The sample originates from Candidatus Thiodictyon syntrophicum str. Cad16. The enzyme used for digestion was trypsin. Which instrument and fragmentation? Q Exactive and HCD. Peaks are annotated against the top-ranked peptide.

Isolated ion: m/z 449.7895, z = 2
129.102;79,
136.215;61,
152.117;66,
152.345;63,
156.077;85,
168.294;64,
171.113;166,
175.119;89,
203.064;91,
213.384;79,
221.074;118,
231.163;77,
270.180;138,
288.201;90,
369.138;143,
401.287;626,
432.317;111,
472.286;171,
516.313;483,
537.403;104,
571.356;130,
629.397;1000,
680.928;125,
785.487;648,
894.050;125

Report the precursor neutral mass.
897.564 Da; that is (m/z − 1.00728) times 2.

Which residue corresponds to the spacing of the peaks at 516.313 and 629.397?
The spacing comes out at 113.084. That corresponds to leucine or isoleucine (L/I), residue mass 113.084.

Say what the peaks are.
y1 at 175.119; y2 at 288.201; y3 at 401.287; y4 at 516.313; y5 at 629.397; y7 at 785.487; b2 at 171.113; b3 at 270.180

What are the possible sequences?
{"LGVIDILR": 0.99}

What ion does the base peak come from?
m/z 629.397 represents y5, namely the last 5 residues (IDILR), charge 1+.

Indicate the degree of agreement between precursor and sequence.
Calculated m/z: 449.7897; error: -0.3 ppm.